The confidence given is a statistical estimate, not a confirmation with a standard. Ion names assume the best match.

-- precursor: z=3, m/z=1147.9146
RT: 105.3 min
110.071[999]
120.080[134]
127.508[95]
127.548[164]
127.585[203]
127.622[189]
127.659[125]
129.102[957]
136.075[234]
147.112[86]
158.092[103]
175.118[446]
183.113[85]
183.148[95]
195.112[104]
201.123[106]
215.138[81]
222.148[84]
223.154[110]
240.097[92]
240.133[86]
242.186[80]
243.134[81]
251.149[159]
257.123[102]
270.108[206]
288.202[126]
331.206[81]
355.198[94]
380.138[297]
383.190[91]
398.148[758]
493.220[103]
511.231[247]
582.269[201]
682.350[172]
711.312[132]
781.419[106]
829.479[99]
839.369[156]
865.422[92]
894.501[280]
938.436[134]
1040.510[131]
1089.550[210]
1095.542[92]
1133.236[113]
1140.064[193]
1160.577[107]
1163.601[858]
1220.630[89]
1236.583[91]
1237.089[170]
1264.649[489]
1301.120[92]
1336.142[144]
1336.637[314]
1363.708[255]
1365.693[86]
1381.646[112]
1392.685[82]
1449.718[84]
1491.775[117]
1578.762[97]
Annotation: 175.12 (y1 +R) | 331.21 (y3 +GV) | 682.35 (y6 +STY) | 781.42 (y7 +V) | 894.50 (y8 +I) | 1163.60 (y11 +PGD) | 1264.65 (y12 +T) | 1363.71 (y13 +V) | 1491.78 (y14 +Q) | 398.15 (b3 +EMH) | 511.23 (b4 +L) | 582.27 (b5 +A) | 711.31 (b6 +E) | 839.37 (b7 +Q) | 938.44 (b8 +V) | 1381.65 (b12) | 1089.55 (b19^2) | 1140.06 (b20^2 +T) | 158.09 (y1-17) | 380.14 (b3-18) | 493.22 (b4-18) | 183.11 (VT-18 internal) | 201.12 (VT internal) | 215.14 (EL-28 internal) | 223.15 (HL-28 internal) | 242.19 (LK internal) | 243.13 (EL internal) | 251.15 (HL internal) | 257.12 (QQ internal) | 270.11 (PGD internal) | 355.20 (VTPG internal) | 383.19 (PGDI internal) | 110.07 (immonium H) | 136.08 (immonium Y)
Call: EMHLAEQVTN(+0.98)NLKELAQQVTPGDIVSTYGVR
Probability: 0.50
Other contenders: EMHLAEQVTNN(+0.98)LKELAQQVTPGDIVSTYGVR (confidence 0.45)
Neutral mass: 3440.722 Da

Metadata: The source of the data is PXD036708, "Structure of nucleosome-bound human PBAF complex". The sample material stems from Homo sapiens. The sample: strain: Expi293F; material: purified recombinant PBAF complex bound to acetylated nucleosome; treatment: DSS cross-linking with ADP-BeF3. enzyme=trypsin. The peptide ions were fragmented by HCD; the mass spectrometer was Q Exactive.